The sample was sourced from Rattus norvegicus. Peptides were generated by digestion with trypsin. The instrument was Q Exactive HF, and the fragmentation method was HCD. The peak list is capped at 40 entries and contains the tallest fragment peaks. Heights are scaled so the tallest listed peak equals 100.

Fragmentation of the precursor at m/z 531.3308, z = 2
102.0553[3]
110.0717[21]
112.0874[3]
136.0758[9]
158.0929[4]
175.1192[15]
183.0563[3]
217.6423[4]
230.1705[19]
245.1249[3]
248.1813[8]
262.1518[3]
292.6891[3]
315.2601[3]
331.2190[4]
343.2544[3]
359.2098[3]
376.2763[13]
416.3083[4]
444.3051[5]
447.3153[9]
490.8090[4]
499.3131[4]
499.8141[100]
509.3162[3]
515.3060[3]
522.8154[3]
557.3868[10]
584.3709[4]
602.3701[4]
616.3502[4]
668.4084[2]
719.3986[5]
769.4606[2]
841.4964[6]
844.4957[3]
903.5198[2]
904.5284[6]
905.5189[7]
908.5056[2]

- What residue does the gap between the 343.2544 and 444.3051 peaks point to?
  The gap equals 101.0507 and corresponds to threonine (T), which has a residue mass of 101.0477.

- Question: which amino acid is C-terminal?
  Arginine, symbol R.

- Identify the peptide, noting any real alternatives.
  (tmt)-ITGTITAR
Estimated confidence: fairly high

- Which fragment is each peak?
  175.1192 [y1+] | 719.3986 [y7+] | 343.2544 [b1+] | 444.3051 [b2+] | 602.3701 [b4+] | 158.0929 [y1-NH3+] | 315.2601 [a1+] | 416.3083 [a2+] | 522.8154 [p-NH3++] | 112.0874 [immonium R-NH3] | 230.1705 [tag ion]

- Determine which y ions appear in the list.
  y1 and y7.

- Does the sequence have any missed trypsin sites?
  Zero.

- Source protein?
  Sorting nexin 19 (Snx19, D3ZXB9), residues 540 to 547.

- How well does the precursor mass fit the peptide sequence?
  Calc. m/z 531.3295, error +2.5 ppm.